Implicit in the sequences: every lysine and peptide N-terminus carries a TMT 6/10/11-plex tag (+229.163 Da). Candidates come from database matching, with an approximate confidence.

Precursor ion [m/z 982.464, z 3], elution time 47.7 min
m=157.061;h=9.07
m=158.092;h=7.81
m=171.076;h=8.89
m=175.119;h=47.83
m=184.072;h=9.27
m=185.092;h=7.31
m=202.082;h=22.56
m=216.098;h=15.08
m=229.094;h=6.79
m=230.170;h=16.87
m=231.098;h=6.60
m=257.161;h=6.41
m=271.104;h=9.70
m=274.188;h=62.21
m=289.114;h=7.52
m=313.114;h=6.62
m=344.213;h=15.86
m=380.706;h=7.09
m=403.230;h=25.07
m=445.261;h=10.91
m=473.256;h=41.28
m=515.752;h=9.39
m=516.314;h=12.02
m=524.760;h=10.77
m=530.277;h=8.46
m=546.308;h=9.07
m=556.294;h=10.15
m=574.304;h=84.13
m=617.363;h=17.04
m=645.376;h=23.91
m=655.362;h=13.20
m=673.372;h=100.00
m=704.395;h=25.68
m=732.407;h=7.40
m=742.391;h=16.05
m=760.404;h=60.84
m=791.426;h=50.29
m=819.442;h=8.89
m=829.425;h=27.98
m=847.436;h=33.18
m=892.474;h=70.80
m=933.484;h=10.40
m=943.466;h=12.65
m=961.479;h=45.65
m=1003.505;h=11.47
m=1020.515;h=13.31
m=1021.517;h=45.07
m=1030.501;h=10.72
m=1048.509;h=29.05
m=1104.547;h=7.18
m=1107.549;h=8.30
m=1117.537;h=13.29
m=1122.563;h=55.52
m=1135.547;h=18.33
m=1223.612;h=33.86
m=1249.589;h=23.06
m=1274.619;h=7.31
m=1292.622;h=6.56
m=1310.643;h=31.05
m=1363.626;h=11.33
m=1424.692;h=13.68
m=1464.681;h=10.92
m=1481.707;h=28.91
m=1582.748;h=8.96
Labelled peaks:
158.092  y1-NH3
175.119  y1
184.072  int. SN-H2O
202.082  int. SN
216.098  int. NT
229.094  int. NN
230.170  cleaved tag
231.098  int. ET
257.161  y2-NH3
271.104  int. SSN-H2O
274.188  y2
289.114  int. SSN
344.213  b1
403.230  y3
445.261  a2
473.256  b2
516.314  y4
546.308  a3
556.294  b3-H2O
574.304  b3
617.363  y5
645.376  a4
655.362  b4-H2O
673.372  b4
704.395  y6
732.407  a5
742.391  b5-H2O
760.404  b5
791.426  y7
819.442  a6
829.425  b6-H2O
847.436  b6
892.474  y8
933.484  a7
943.466  b7-H2O
961.479  b7
1003.505  y9-H2O
1020.515  a8
1021.517  y9
1030.501  b8-H2O
1048.509  b8
1104.547  y10-H2O
1107.549  a9
1117.537  b9-H2O
1122.563  y10
1135.547  b9
1223.612  y11
1249.589  b10
1310.643  y12
1363.626  b11
1424.692  y13
1464.681  b12
1481.707  y14
1582.748  y15
Rank 1: NETVSSNSSNNTGNSTTETSSTLEVR
Probability: 99%
PTMs: only the fixed ones
Chemical formula: C112[13C]4H194N35[15N]O53
Intensity explained: 94%
Backbone bonds with an ion: 25 of 25
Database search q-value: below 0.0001
Protein match: Spermatid perinuclear RNA-binding protein (STRBP, Q96SI9)
Species: Homo sapiens
Order not fixed by the main ion series: none

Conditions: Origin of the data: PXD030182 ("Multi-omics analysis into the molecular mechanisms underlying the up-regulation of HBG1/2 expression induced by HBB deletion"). The origin of the sample is Homo sapiens. Conditions of this sample: strain: HUDEP2; material: cells; mixed conditions: wild type and HBB knockout. Protease: trypsin. Which instrument and fragmentation? LTQ Orbitrap and HCD.